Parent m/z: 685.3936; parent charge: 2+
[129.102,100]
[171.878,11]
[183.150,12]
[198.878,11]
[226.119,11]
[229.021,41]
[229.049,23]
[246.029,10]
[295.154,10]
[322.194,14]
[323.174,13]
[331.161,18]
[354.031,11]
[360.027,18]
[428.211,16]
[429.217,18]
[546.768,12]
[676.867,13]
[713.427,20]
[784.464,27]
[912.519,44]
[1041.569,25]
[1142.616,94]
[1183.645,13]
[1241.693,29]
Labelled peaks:
  331.16 y3
  713.43 y6
  784.46 y7
  912.52 y8
  1041.57 y9
  1142.62 y10
  1241.69 y11
  676.87 p-NH3++
  226.12 int PQ
Best candidate: KVTEQALLRPQS
Estimated probability: 99%
Modified residues: none
Theoretical neutral mass: 1368.7725 Da
Mass error: +0.1 ppm
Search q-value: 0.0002
Protein match: Pleckstrin homology domain-containing family A member 1 (PLEKHA1, Q9HB21)
Precursor neutral mass: 1368.773 Da
Residues the ladder does not order: L7-R9, P10-S12

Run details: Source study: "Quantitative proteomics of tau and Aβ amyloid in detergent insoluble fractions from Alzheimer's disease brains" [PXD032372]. Sample source (organism): Homo sapiens. Sample details: material: frontal cortex; clinical group: Alzheimer's disease. The proteins underwent Lys-N digestion. The measurements used Orbitrap Eclipse as the mass spectrometer and HCD for fragmentation.